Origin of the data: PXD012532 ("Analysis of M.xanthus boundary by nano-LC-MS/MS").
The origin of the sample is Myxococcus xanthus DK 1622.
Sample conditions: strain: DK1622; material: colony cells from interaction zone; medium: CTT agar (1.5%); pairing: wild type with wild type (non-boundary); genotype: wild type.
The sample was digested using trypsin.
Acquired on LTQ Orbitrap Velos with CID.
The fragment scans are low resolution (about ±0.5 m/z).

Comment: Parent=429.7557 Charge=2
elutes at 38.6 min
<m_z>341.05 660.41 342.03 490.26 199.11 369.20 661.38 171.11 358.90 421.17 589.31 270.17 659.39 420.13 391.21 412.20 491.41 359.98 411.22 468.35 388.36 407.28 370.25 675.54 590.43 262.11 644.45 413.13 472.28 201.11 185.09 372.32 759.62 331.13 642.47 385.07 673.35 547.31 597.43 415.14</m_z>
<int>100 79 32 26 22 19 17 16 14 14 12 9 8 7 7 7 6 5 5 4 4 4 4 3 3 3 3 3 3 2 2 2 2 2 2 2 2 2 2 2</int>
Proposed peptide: VVAVVESR (confidence 99%)
Elemental formula: C37H67N11O12
Theoretical neutral mass: 857.4971 Da
Precursor error: -0.3 ppm
Intensity explained: 50%
Bond coverage: 5 of 7
Protein: Acetyl-CoA hydrolase/transferase family protein (MXAN_2285, Q1DA17)
Position in protein: 216-223
Observed mass: 857.497 Da
Stretches of unproven order: S7-R8
Identified fragments:
ion	m/z
a2	171.11
b2	199.11
y2	262.11
b3	270.17
b4	369.20
b4 iso1	370.25
y3	391.21
b5	468.35
y4-H2O	472.28
y4	490.26
y4 iso1	491.41
y5	589.31
y5 iso1	590.43
b6	597.43
y6	660.41
y6 iso1	661.38